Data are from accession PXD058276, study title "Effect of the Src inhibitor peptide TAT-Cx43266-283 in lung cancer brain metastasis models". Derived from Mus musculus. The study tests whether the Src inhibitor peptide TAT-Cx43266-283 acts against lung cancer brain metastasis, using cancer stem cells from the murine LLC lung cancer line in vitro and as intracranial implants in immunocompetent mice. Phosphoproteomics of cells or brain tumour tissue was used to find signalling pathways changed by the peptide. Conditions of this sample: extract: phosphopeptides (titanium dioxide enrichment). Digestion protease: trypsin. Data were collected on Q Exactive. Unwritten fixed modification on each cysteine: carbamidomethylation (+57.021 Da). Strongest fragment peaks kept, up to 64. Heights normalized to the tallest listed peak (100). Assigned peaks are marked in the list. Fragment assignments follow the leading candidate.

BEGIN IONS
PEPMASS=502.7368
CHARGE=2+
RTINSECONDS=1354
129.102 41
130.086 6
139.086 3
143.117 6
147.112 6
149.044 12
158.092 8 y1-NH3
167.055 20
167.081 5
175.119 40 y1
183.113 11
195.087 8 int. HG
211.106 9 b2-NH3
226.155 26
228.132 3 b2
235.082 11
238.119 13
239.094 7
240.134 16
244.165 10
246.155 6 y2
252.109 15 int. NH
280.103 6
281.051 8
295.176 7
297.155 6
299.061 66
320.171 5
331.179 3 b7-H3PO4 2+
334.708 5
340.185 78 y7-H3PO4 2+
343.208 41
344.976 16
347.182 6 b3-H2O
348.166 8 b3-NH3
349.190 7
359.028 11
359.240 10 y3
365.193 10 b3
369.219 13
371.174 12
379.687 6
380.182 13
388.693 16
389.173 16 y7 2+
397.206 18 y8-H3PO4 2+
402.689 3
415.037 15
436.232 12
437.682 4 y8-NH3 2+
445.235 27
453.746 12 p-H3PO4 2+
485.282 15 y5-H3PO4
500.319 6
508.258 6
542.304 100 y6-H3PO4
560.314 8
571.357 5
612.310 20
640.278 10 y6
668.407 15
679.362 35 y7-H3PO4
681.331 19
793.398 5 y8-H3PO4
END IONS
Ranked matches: {"INHGGS[+79.9663]LAR": 0.99}
Modified residues: phosphorylation on S6
Chemical formula: C38H66N15O15P
Bonds covered: 5 of 8
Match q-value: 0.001
Species: Mus musculus
Observed mass: 1003.459 Da